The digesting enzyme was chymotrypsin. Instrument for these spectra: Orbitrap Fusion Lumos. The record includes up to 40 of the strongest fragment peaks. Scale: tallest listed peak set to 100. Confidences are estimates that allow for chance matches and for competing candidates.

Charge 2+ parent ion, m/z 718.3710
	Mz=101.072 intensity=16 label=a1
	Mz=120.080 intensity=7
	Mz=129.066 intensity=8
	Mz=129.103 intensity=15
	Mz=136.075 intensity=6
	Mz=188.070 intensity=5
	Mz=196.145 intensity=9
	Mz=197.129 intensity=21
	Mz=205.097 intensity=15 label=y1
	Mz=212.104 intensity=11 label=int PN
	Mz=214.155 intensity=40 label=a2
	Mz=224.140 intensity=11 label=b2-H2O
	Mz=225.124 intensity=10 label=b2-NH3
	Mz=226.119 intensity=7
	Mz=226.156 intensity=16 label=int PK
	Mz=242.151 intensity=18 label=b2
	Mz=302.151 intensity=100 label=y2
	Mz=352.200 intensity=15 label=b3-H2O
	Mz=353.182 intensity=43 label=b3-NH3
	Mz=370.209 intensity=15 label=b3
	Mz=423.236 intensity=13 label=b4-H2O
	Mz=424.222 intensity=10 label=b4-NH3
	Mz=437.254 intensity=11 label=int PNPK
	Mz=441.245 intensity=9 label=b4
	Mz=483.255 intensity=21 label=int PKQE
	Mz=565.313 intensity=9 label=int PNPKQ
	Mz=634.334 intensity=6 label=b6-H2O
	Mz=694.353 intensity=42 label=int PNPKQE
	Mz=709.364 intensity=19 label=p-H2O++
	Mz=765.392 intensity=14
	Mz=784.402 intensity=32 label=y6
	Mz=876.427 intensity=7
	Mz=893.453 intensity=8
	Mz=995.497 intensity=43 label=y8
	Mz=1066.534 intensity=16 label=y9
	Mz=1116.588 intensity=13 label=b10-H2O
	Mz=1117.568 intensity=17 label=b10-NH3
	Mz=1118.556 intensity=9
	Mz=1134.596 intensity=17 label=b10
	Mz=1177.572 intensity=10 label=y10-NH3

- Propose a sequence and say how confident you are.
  {"QIQAPNPKQEPW": 0.99}